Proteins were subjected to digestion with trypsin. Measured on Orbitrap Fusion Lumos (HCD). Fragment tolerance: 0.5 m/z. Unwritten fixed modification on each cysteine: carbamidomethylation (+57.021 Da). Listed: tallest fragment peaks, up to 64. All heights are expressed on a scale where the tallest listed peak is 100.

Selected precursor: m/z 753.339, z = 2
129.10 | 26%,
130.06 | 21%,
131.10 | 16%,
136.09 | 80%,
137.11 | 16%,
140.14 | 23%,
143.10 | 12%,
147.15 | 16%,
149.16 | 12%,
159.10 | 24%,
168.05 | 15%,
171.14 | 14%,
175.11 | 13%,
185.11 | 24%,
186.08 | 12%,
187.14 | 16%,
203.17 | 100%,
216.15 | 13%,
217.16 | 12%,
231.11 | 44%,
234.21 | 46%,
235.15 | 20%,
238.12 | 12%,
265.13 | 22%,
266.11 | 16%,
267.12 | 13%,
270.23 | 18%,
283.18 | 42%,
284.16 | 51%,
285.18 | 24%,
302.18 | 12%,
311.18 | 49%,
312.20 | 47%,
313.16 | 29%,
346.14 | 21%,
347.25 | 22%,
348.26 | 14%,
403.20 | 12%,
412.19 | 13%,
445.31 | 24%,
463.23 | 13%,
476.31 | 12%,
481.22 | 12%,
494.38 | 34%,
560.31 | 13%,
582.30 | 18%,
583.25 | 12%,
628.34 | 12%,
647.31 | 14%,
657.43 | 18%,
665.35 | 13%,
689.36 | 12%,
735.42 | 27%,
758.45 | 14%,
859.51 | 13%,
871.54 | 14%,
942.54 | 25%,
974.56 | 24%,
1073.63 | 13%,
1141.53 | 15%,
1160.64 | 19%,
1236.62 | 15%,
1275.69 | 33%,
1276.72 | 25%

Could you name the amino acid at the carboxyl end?
The residue is lysine (K).

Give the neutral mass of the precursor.
Result 1504.663 Da; calc: (m/z − 1.00728) × 2.

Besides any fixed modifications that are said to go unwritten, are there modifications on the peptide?
None to report.

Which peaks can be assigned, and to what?
147.15	y1
234.21	y2
347.25	y3
494.38	y4
657.43	y5
758.45	y6
859.51	y7
974.56	y8
1160.64	y10
1275.69	y11
231.11	b2
346.14	b3
403.20	b4
647.31	b6
129.10	y1-H2O
216.15	y2-H2O
476.31	y4-H2O
1141.53	b10-H2O
203.17	a2
136.09	Imm-Y
1276.72	y11 M+1

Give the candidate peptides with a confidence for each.
TEDGEDTTYFISK
How sure: very high, 99%

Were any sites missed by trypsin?
The peptide contains none.

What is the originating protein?
C-CAP/cofactor C-like domain-containing protein (Tb10.61.2870, Q388J8), residues 162 to 174.

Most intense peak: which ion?
For m/z 203.17, the assignment is a2: the first 2 residues (TE), charge 1+, minus CO.